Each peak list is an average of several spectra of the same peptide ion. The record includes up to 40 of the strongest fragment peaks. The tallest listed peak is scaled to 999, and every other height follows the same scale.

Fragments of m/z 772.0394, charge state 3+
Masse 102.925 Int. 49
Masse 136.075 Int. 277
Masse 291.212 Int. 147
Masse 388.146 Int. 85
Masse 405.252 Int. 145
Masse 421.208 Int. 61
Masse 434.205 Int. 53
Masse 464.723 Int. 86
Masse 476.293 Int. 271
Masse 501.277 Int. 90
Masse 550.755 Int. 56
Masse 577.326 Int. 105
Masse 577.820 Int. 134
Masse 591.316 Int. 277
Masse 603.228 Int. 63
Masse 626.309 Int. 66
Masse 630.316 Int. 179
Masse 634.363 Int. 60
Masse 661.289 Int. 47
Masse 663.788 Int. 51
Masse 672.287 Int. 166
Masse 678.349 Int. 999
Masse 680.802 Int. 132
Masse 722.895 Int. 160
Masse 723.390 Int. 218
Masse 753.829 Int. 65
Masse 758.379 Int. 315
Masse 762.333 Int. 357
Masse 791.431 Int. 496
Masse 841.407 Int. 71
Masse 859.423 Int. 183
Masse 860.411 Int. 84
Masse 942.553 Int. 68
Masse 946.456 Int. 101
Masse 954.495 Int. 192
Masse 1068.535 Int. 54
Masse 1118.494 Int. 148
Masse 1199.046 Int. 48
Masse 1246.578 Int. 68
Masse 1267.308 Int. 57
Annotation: y1 +K[iTRAQ4plex] 291.212, y2 +N 405.252, y3 +A 476.293, y4 +D 591.316, y5 +S 678.349, y6 +L 791.431, y7 +Y 954.495, y8 +N 1068.535, b3 +[iTRAQ4plex]-LNE 501.277, b4 +E 630.316, b5 +Q 758.379, b6 +T 859.423, b7 +S 946.456, b9 +GD 1118.494, b10 +Q 1246.578, b6-H2O 841.407, SGDQ internal 388.146, imm Y 136.075
ID: [iTRAQ4plex]-LNEEQTSGDQNYLSDANK[iTRAQ4plex]
Assignment confidence: 99%
Mods: an iTRAQ 4-plex tag on the N-terminus and an iTRAQ 4-plex tag on K18
Elemental formula: C90[13C]6H152N26[15N]2O38
Monoisotopic mass: 2313.0964 Da
Intensity explained: 65%

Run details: The sample originates from Plasmodium falciparum. These are HCD spectra.